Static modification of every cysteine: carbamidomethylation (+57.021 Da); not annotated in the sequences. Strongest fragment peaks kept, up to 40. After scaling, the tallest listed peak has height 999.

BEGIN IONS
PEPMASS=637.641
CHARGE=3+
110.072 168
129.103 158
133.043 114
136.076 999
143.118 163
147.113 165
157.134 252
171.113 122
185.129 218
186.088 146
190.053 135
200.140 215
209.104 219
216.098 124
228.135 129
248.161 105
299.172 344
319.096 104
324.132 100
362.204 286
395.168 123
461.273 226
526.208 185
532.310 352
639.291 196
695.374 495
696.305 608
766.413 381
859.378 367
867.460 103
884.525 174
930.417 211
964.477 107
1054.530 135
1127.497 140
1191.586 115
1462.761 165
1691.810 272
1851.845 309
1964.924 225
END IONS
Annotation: 110.072 is imm(H), 129.103 is y(1)-H2O, 136.076 is imm(Y), 143.118 is int LG-CO, 147.113 is y(1), 171.113 is int LG, 186.088 is int AN, 209.104 is b(2), 216.098 is int NT, 248.161 is y(2), 324.132 is b(3), 362.204 is y(3), 395.168 is b(4), 461.273 is y(4), 526.208 is b(5), 532.310 is y(5), 639.291 is b(6), 695.374 is y(6), 766.413 is y(7), 859.378 is b(8), 867.460 is y(8), 930.417 is b(9), 964.477 is y(9)-NH3, 1127.497 is b(11)-H2O
ID: AHDAMLGYANTAYAVNTK
P(correct): 99%
Formula: C83H127N23O27S
Calculated monoisotopic mass: 1909.8992 Da
Explained intensity: 62%
Backbone bonds with an ion: 15 of 17
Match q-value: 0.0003
Observed mass: 1909.901 Da

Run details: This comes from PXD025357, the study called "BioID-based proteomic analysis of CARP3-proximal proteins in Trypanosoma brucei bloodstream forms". In terms of species, the sample is from Trypanosoma brucei. Sample conditions: material: cells; time: bloodstream form. The digestion used trypsin. Instrument of acquisition: Q Exactive. Fragments with a clear isotope pattern were recalculated as singly charged ions.